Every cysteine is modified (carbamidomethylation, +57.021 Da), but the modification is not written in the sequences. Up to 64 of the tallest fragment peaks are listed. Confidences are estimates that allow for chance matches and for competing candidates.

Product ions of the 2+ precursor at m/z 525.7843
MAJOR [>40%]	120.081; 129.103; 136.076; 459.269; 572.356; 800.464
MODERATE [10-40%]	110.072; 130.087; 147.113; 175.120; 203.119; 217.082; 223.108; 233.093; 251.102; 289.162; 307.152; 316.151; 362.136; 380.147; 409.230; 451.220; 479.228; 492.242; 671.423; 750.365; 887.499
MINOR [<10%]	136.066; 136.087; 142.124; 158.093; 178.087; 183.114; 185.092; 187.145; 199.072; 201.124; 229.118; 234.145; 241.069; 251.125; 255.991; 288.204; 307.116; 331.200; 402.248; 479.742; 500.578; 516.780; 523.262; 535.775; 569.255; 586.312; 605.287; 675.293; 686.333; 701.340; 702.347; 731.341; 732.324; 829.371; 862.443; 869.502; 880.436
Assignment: YSQ[Deamidated]VLGLGGR
Confidence: 0.99
Other candidates: none
Modifications: deamidation on Q3 | Formula: C46H75N13O15 | Matched intensity: 62% | Cleavages seen: 8 of 9 | Protein match: DNA repair protein XRCC1 (XRCC1, P18887) | Taxon: Homo sapiens
Annotated peaks:
y1 +R 175.120
y3 +GG 289.162
y4 +L 402.248
y5 +G 459.269
y6 +L 572.356
y7 +V 671.423
y8 +Q[Deamidated] 800.464
y9 +S 887.499
b2 +YS 251.102
b3 +Q[Deamidated] 380.147
y1-NH3 158.093
b2-H2O 233.093
b3-H2O 362.136
a2 223.108
prec-H2O++ 516.780
internal-SQ[Deamidated]-H2O 199.072
internal-Q[Deamidated]V-CO 201.124
internal-SQ[Deamidated] 217.082
internal-Q[Deamidated]V 229.118
internal-SQ[Deamidated]V 316.151
Y immonium 136.076

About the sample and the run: Sample species: Homo sapiens. Protein cleavage by trypsin. Fragmentation: HCD.